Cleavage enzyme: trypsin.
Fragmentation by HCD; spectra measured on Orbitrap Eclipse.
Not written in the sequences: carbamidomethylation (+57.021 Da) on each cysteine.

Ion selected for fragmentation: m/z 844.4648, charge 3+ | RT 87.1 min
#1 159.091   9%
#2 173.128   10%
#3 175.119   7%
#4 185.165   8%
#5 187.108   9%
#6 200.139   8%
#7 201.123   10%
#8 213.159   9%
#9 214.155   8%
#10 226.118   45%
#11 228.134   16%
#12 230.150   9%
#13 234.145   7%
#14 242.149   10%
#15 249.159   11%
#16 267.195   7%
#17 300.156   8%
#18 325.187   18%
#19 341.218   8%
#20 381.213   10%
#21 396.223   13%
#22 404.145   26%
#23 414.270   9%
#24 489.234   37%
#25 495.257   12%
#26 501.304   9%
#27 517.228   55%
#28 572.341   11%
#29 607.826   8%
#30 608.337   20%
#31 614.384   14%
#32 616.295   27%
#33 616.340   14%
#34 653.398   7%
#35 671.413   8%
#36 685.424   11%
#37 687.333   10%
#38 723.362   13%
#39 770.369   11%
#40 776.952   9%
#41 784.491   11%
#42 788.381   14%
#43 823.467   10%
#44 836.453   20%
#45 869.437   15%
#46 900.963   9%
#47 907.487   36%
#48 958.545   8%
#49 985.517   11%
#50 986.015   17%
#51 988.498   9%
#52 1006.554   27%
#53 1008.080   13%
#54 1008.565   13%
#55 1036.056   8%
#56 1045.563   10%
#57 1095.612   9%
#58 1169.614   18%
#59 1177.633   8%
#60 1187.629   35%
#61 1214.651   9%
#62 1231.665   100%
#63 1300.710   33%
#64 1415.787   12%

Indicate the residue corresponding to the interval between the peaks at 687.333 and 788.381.
The difference is 101.048, which corresponds to threonine (T), residue mass 101.048.

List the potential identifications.
(-17.03)-QEYIVATVTKAIPQVALDLNFSK
Estimated probability: 99%

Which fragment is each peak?
1231.665 -> y11 | 517.228 -> b4 | 226.118 -> internal PQ | 489.234 -> a4 | 907.487 -> y8 | 1187.629 -> b11 | 1300.710 -> b12 | 1006.554 -> y9 | 616.295 -> b5 | 404.145 -> b3 | 608.337 -> y5 | 836.453 -> y7 | 1169.614 -> b11-H2O | 325.187 -> internal PQV | 228.134 -> internal QV | 869.437 -> b8-H2O | 616.340 -> y11 2+ | 788.381 -> b7 | 723.362 -> y6 | 1008.080 -> y19 2+ | 396.223 -> internal PQVA | 1415.787 -> y13 | 495.257 -> y4 | 770.369 -> b7-H2O | 201.123 -> internal TV | 687.333 -> b6 | 173.128 -> internal TV-CO | 381.213 -> y3 | 230.150 -> internal TK | 414.270 -> internal TKAI | 213.159 -> internal IV | 988.498 -> b9 | 185.165 -> internal IV-CO | 607.826 -> y11-NH3 2+ | 300.156 -> internal ALD | 958.545 -> y18 2+ | 200.139 -> internal KA | 234.145 -> y2

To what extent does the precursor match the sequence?
Theory gives m/z 844.4634; the error is then +1.7 ppm.

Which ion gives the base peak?
Peak at m/z 1231.665, assigned y11: the last 11 residues (PQVALDLNFSK), charge 1+.

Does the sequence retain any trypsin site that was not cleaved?
1, located after K10.

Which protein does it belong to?
39 kDa FK506-binding nuclear protein (Fkbp39, P54397), residues 45 to 67.